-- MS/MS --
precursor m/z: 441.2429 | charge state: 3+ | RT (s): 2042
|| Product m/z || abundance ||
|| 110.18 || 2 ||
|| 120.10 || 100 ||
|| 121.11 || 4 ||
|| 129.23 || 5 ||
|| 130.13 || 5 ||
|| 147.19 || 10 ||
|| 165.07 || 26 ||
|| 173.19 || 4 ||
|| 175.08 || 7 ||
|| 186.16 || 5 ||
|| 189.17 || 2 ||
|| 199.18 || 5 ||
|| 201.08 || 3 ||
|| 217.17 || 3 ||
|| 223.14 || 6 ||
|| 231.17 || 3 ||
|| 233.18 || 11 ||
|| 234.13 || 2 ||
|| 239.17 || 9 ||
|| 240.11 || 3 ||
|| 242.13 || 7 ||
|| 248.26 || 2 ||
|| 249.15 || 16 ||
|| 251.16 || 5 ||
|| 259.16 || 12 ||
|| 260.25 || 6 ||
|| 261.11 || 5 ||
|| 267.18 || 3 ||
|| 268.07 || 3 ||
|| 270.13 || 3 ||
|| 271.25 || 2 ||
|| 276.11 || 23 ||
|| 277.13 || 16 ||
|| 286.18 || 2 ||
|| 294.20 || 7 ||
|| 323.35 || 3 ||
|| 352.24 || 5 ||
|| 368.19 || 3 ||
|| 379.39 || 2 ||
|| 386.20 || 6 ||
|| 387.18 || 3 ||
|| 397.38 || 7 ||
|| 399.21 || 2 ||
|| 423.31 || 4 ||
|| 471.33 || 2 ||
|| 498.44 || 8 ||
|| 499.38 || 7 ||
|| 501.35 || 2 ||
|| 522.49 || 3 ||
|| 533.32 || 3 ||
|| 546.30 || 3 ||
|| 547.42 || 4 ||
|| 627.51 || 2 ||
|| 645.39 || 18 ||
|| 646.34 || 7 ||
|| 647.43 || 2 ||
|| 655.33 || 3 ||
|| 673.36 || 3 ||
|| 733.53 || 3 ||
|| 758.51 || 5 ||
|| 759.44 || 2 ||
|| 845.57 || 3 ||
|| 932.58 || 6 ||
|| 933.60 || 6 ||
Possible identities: {"IFESSLFTHIK": "confident"}
Modified residues: none
Elemental formula: C63H96N14O17
Precursor mass error: -0.7 ppm
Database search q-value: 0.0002
Residues the ladder does not order: I1-E3, H9-I10
Labelled peaks: 110.18 immonium H, 120.10 immonium F, 130.13 y1-NH3, 147.19 y1, 233.18 a2, 239.17 b4^2+, 323.35 y5^2+, 397.38 y3, 423.31 y7^2+, 498.44 y4, 546.30 b5-H2O, 645.39 y5, 646.34 y5 iso1, 758.51 y6, 759.44 y6 iso1, 845.57 y7, 932.58 y8

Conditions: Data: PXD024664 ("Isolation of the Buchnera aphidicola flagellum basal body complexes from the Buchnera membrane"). The sample was obtained from Buchnera aphidicola str. APS (Acyrthosiphon pisum). Sample conditions: strain: APS (symbiont of Acyrthosiphon pisum); material: Buchnera cells isolated from pea aphids; host: Acyrthosiphon pisum line LSR1, 4th instar. Digest: trypsin. The spectra were recorded on Orbitrap Fusion. Fragment masses are of low resolution, good to about 0.5 m/z.